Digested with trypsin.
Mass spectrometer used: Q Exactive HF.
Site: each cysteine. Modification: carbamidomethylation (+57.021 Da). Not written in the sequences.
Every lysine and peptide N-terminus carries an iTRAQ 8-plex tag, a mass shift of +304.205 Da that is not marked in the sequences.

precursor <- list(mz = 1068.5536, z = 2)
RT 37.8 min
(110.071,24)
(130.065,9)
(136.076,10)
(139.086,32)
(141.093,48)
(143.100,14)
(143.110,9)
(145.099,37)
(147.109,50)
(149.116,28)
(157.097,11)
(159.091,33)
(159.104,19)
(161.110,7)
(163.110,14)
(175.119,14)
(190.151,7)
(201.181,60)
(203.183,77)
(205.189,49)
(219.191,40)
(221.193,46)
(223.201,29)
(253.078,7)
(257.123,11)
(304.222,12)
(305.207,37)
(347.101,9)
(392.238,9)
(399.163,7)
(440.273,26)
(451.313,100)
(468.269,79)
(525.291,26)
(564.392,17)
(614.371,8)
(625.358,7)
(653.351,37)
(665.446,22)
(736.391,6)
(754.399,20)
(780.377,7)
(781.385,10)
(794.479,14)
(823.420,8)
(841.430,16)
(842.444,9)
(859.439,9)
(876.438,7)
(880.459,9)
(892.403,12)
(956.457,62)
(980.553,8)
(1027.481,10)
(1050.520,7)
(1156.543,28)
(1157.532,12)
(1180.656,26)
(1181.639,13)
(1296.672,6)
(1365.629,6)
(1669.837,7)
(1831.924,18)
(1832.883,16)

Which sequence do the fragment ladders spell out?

With m/z 1068.5536 and charge 2+, the precursor has a neutral mass of 2135.093 Da.

y series | from C-terminus | start H2O + H+ (19.018):
y1 451.313: +432.295 = K(+304.21)
y2 564.392: +113.079 = L/I
y3 665.446: +101.054 = T
y4 794.479: +129.033 = E
y5 980.553: +186.074 = W
The whole peptide (MH+) lies 1155.55 above the last y ion, matching unidentified residues

In the b series, reading runs from the N-terminus and begins at a proton (1.007):
b1 468.269: +467.262 = Y with the terminal +304.21
b2 525.291: +57.022 = G
b3 653.351: +128.060 = Q
b4 754.399: +101.048 = T
b5 841.430: +87.031 = S
b6 956.457: +115.027 = tentatively D
b7 1027.481: +71.024 = A
b8 1156.543: +129.062 = E

These steps get as far as YGQTS{115.027}AEWETLK, leaving the gaps open. Mass does not tell L from I, so L stands for either.

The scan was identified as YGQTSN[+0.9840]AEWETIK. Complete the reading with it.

The gap of 115.027 is N[+0.9840], calculated 115.027.
Its calculated mass is 2135.100 Da, and the precursor gives 2135.093.

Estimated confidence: almost certain
What each peak is:
y1 451.313
b1 468.269
b6 956.457
whole tag 305.207
b3 653.351
imm. W 159.091
b8 1156.543
b2 525.291
a1 440.273
y7 1180.656
y3 665.446
b4 754.399
y2 564.392
b5 841.430
y4 794.479
b7 1027.481
imm. Y 136.076
b5-H2O 823.420
y5 980.553
a3 625.358
b4-H2O 736.391